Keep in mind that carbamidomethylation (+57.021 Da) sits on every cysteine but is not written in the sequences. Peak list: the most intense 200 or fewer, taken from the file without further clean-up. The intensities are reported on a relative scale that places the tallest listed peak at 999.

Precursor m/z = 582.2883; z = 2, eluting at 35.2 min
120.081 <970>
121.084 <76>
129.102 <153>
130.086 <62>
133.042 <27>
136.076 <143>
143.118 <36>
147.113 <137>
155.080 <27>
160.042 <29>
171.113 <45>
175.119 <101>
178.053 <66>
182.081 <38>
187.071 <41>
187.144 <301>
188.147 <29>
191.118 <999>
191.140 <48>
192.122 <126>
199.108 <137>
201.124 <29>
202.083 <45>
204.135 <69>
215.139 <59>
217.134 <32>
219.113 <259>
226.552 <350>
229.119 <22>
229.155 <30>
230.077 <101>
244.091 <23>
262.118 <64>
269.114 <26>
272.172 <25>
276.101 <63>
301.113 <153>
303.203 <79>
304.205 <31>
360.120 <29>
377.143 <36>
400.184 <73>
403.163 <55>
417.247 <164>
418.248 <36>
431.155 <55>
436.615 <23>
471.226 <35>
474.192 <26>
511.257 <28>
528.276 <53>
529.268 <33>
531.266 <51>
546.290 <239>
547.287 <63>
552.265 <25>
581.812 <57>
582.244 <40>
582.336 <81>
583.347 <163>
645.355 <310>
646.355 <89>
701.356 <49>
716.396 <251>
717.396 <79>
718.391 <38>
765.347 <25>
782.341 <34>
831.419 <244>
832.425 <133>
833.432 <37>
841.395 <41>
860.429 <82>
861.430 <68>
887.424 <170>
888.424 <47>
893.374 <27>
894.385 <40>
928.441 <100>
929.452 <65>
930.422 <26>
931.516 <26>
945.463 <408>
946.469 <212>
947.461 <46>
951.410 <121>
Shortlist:
* AFNDAVENGVK (confidence 99%)
Molecular formula: C50H78N14O18
Matched intensity: 66%
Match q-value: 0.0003
From protein: CoA-binding protein (CBS1_09675, A0ABX5QU45)
Peptide ends: one end was not made by the enzyme
Order not fixed by the main ion series: A1-F2, G9-V10
Explained peaks: 191.118 [a2]; 120.081 [immonium F]; 945.463 [y9]; 645.355 [y6]; 219.113 [b2]; 716.396 [y7]; 831.419 [y8]; 546.290 [y5]; 946.469 [y9 13C]; 417.247 [y4]; 301.113 [internal NDA]; 129.102 [y1-H2O]; 147.113 [y1]; 832.425 [y8 13C]; 192.122 [a2 13C]; 230.077 [internal ND]; 928.441 [y9-NH3]; 646.355 [y6 13C]; 303.203 [y3]; 717.396 [y7 13C]; 121.084 [immonium F 13C]; 400.184 [internal NDAV]; 929.452 [y9-NH3 13C]; 262.118 [internal FN]; 130.086 [y1-NH3]; 431.155 [b4-NH3]; 528.276 [y5-H2O]; 171.113 [internal AV]; 202.083 [internal ND-CO]; 187.071 [internal DA]; 833.432 [y8 13C2]; 143.118 [internal AV-CO]; 377.143 [internal FND]; 418.248 [y4 13C]; 529.268 [y5-NH3]; 304.205 [y3 13C]; 229.155 [y2-NH3]; 201.124 [internal VE-CO]; 244.091 [internal EN]; 229.119 [internal VE]

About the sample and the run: Sample: Fervidobacterium changbaicum. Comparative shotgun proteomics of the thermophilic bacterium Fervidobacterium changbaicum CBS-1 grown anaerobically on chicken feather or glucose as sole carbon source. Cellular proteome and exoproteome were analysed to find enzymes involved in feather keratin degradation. Sample details: strain: CBS-1; genome: CP026721. Protein digestion was performed with trypsin. Note that the instrument was Orbitrap Exploris 480.